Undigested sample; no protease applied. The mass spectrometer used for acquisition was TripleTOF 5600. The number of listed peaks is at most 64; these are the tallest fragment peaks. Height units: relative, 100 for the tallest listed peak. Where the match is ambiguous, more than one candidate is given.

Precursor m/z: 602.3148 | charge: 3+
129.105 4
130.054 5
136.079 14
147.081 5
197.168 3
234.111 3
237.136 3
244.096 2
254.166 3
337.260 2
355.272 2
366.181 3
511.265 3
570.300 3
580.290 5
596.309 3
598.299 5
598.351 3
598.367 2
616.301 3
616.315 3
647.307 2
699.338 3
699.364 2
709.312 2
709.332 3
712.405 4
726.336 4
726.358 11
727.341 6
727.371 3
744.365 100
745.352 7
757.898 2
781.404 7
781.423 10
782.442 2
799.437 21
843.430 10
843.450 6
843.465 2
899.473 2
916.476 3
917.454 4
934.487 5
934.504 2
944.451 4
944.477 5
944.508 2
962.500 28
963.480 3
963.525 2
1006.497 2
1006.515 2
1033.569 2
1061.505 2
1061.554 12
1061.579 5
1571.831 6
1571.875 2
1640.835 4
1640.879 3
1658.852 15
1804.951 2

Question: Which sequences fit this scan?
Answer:
1. KLLNENSYVPREAGSQ | 99%

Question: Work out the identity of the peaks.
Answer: 130.054 = y1-NH3; 147.081 = y1; 234.111 = y2; 244.096 = int. NE; 254.166 = int. PR; 337.260 = b3-H2O; 355.272 = b3; 511.265 = int. PREAG; 596.309 = prec-H2O 3+; 598.299 = int. PREAGS; 598.351 = b5; 647.307 = y6; 712.405 = b6; 726.358 = y7-H2O; 727.341 = y7-NH3; 727.371 = y7-H2O 13C; 744.365 = y7; 757.898 = b13 2+; 781.423 = b7-H2O; 799.437 = b7; 843.430 = y8; 934.504 = a8; 944.477 = b8-H2O; 962.500 = b8; 1006.497 = y9; 1033.569 = a9; 1061.554 = b9; 1571.831 = b14; 1640.835 = b15-H2O; 1658.852 = b15

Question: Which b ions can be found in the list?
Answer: b3, b5, b6, b7, b8, b9, b13, b14 and b15.

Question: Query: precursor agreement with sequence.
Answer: Against the calculated m/z of 602.3111, the error is +6.1 ppm.

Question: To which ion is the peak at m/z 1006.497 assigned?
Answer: The ion at m/z 1006.497 is y9, corresponding to the last 9 residues (YVPREAGSQ), charge 1+.